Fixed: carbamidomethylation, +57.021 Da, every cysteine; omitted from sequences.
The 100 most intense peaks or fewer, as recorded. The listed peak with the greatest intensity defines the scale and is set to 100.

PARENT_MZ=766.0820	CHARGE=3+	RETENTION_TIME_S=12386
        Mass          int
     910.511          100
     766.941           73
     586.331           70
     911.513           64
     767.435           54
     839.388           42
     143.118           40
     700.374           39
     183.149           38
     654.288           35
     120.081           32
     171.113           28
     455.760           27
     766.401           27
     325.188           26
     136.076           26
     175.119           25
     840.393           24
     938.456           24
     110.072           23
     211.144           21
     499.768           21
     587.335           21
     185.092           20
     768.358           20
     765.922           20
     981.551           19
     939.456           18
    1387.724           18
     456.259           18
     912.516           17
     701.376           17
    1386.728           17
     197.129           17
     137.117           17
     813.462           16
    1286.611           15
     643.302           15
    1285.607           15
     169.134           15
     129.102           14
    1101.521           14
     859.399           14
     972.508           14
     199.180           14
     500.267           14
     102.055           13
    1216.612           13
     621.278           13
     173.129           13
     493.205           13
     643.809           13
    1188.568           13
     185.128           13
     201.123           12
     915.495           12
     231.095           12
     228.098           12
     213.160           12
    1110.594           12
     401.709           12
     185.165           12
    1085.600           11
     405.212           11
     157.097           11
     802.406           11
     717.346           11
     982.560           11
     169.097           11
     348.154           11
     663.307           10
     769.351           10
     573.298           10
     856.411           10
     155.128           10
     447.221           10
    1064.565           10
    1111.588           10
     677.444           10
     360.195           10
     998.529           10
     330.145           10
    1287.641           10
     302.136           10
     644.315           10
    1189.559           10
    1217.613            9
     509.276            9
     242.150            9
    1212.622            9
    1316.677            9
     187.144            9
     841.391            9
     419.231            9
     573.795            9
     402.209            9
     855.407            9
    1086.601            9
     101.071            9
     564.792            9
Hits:
  VAPEEHPVLLTEAPLNPKAN(deam)R (prob. 99%)
PTMs: deamidation on N20; Elemental formula: C102H166N28O32; Monoisotopic mass: 2295.2223 Da; Intensity explained: 38%; Bonds covered: 11 of 20; Order not shown by the fragments: V1-A2, P3-H6, P7-L9, P17-N20
What each peak is: y_8 910.511 | y_5 586.331 | y_8 isotope 911.513 | a_2 143.118 | y_6 700.374 | b_2 171.113 | y_8²⁺ 455.760 | PLN internal 325.188 | y_1 175.119 | immonium H 110.072 | y_5 isotope 587.335 | y_9 981.551 | b_13 isotope 1387.724 | y_8²⁺ isotope 456.259 | y_8 2nd isotope 912.516 | y_6 isotope 701.376 | b_13 1386.728 | y_7 813.462 | b_9 972.508 | immonium E 102.055 | PEEH internal 493.205 | y_10 1110.594 | b_10 1085.600 | y_9 isotope 982.560 | b_6 663.307 | y_10 isotope 1111.588 | TEA internal 302.136 | b_10 isotope 1086.601

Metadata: Taxonomy: Homo sapiens. Conditions of this sample: material: formalin-fixed paraffin-embedded tumor tissue; clinical group: diffuse large B-cell lymphoma; mixed: patient tumor and super-SILAC cell line standard; extract: tryptic peptides, strong anion exchange fractionation. Proteins were subjected to digestion with trypsin. For these spectra the fragmentation method was HCD.